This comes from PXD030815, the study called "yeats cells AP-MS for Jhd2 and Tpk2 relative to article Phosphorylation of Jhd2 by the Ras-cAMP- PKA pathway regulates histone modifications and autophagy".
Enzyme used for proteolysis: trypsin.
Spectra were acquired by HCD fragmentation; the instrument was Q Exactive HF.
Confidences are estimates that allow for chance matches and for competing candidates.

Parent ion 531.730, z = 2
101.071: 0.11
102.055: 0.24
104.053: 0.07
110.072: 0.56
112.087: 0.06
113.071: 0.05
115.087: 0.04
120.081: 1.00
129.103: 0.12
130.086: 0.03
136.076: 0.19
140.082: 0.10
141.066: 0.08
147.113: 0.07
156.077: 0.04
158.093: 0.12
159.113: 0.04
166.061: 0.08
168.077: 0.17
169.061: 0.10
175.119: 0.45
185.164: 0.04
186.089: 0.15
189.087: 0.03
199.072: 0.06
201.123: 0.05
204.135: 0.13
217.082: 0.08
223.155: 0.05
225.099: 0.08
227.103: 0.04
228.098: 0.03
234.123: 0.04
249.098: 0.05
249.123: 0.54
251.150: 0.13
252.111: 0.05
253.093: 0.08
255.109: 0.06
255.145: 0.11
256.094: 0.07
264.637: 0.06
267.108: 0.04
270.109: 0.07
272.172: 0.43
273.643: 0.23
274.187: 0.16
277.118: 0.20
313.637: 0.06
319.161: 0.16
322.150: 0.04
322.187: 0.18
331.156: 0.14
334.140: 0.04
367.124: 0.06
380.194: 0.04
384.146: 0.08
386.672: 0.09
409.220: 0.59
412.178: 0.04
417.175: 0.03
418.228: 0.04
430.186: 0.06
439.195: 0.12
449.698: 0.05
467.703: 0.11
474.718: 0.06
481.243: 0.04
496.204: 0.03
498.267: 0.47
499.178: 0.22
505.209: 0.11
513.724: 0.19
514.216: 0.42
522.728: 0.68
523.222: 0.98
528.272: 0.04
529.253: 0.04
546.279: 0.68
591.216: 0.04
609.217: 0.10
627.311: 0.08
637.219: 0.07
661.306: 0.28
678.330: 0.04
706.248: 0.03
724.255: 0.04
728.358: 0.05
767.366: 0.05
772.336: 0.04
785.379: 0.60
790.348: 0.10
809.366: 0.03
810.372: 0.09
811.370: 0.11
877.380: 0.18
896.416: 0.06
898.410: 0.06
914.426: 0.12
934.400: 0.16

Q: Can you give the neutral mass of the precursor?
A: 1061.445 Da, found by subtracting 1.00728 from the m/z and multiplying the difference by 2.

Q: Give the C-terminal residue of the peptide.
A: Arginine, symbol R.

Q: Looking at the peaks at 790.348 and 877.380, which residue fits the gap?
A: That is a gap of 87.032, so it matches serine (S) (residue mass 87.032).

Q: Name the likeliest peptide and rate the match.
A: QGSEDHSFR (probable, 90%)

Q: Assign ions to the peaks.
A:
y1 175.12
y2 322.19
y3 409.22
y4 546.28
y4(2+) 273.64
y5 661.31
y5(2+) 331.16
y6 790.35
y7 877.38
y7(2+) 439.20
y8 934.40
y8(2+) 467.70
b2 186.09
y4-H2O 528.27
y4-NH3 529.25
y4-H2O(2+) 264.64
y5-H2O(2+) 322.15
y6-H2O 772.34
y6-H2O(2+) 386.67
y7-H2O(2+) 430.19
b2-H2O 168.08
b2-NH3 169.06
b3-H2O 255.11
b3-NH3 256.09
b5-H2O 499.18
b6-NH3 637.22
b7-NH3 724.26
a1 101.07
a2 158.09
precursor-H2O(2+) 522.73
precursor-NH3(2+) 523.22
internal SE-CO 189.09
internal SE-H2O 199.07
internal SE 217.08
internal HS 225.10
internal DH 253.09
Imm-E 102.06
Imm-H 110.07
Imm-R-NH3 112.09
Imm-F 120.08

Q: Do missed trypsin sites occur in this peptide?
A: No missed cleavages.

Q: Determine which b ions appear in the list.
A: b2.

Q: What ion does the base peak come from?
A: Assignment for m/z 120.081: Imm-F, i.e. the immonium ion of phenylalanine.

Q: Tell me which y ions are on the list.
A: y1, y2, y3, y4, y5, y6, y7 and y8.